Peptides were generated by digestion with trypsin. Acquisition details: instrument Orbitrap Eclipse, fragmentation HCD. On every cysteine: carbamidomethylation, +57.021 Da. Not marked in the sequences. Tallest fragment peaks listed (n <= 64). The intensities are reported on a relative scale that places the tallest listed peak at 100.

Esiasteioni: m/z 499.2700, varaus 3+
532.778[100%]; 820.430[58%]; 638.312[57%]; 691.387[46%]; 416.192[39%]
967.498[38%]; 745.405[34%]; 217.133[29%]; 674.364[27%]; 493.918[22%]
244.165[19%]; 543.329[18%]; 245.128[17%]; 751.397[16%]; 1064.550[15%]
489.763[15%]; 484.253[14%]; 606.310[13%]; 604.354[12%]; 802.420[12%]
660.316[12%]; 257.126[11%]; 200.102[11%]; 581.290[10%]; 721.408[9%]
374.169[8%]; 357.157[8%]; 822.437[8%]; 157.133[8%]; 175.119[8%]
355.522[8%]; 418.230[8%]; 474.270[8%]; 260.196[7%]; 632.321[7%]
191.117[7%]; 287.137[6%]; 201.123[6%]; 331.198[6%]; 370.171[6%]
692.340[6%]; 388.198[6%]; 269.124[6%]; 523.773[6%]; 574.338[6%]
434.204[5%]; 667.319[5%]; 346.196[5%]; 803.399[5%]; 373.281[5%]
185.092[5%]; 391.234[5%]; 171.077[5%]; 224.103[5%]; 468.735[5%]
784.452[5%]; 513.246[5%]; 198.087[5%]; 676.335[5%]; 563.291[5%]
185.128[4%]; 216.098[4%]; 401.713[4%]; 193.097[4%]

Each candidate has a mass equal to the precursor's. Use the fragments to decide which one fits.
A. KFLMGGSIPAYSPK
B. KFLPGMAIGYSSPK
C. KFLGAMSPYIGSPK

It is B, KFLPGMAIGYSSPK. Per candidate, the matched b and y ions number 2 for A, 10 for B and 2 for C.

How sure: secure, 99%
Annotation:
244.165 y2
331.198 y3
418.230 y4
581.290 y5
638.312 y6
751.397 y7
822.437 y8
543.329 b5
674.364 b6
745.405 b7
563.291 y5-18
468.735 y9-17^2+
357.157 internal PGMA
Another precursor seems to contribute: QSAFPFESGRPFK (3+), giving b2 216.098, y3 391.234, b4 434.204, y5 604.354, y6 691.387, y7 820.430, y8 967.498, y9 1064.550